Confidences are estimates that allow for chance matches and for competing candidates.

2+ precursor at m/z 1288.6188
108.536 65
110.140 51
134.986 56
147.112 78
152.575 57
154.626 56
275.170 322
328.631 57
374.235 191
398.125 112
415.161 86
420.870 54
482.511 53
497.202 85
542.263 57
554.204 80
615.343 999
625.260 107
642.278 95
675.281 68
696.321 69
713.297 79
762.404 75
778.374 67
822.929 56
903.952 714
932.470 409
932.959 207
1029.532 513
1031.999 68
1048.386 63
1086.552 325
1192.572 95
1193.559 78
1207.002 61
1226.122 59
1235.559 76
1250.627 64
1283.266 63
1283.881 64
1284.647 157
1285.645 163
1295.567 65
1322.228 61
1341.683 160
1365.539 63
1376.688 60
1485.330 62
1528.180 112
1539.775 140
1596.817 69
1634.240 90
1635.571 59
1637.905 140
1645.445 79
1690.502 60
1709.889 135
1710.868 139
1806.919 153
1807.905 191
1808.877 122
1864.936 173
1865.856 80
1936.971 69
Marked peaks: y1+ (147.112), y3+ (275.170), y4+ (374.235), y7+ (615.343), y8+ (762.404), y10+ (932.470), y11+ (1029.532), y12+ (1086.552), y14+ (1284.647), y15+ (1341.683), y17+ (1539.775), y18+ (1596.817), y20+ (1806.919), y20++ (903.952), y24++ (1031.999), b5+ (415.161), b8+ (642.278), b15+ (1235.559), b5-NH3+ (398.125), b6-NH3+ (497.202), b8-NH3+ (625.260), y14+ iso1 (1285.645)
Candidate sequences:
  GNDGAVGAAGPP(ox)GPTGPTGPP(ox)GFP(ox)GAVGAK, probability 0.70
Measured neutral mass: 2575.223 Da

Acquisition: Peptides were generated by digestion with trypsin. Instrument of acquisition: LTQ Orbitrap Velos.